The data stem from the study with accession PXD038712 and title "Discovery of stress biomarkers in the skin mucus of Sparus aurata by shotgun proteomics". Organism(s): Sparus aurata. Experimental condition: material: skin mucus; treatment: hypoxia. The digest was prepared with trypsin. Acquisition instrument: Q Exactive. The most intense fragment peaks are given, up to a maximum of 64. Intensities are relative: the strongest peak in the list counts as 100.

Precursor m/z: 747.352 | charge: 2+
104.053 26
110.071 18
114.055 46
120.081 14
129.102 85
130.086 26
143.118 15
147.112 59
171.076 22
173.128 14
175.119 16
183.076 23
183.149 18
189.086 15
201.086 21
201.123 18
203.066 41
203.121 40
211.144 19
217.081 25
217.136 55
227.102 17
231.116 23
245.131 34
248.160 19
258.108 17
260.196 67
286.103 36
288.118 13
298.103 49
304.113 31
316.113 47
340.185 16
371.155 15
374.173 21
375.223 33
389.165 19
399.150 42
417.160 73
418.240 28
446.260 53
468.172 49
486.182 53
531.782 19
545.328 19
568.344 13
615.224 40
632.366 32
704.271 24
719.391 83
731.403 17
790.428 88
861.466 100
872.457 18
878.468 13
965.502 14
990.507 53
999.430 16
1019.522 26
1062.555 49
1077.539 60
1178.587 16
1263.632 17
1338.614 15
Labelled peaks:
y1	147.112
y2	260.196
y3	375.223
y4	446.260
y5	545.328
y6	632.366
y7	719.391
y8	790.428
y9	861.466
y10	990.507
y11	1077.539
y12	1178.587
b1	114.055
b2	201.086
b3	316.113
b4	417.160
b7	704.271
y1-H2O	129.102
y1-NH3	130.086
b2-H2O	183.076
b3-H2O	298.103
b4-H2O	399.150
b5-H2O	486.182
b6-H2O	615.224
a3	288.118
a4	389.165
internal-TS-H2O	171.076
internal-TS	189.086
internal-SD	203.066
internal-DT	217.081
internal-SDT-H2O	286.103
internal-SDT	304.113
Putative peptide: [+42.0106]-ASDTSEAASSVADLK
How sure: confident
Other candidates: none found
Chemical formula: C60H100N16O28; Monoisotopic mass: 1492.6893 Da; Matched intensity: 66%; Organism: Sparus aurata; Measured neutral mass: 1492.689 Da; Order not fixed by the main ion series: none
Further peaks fit a co-eluting peptide: MVSNPSFVVDGVSR (2+), giving y1 175.119, b2 231.116, y4 418.240, y7 731.403, y8 878.468, y9 965.502, y10 1062.555, y12 1263.632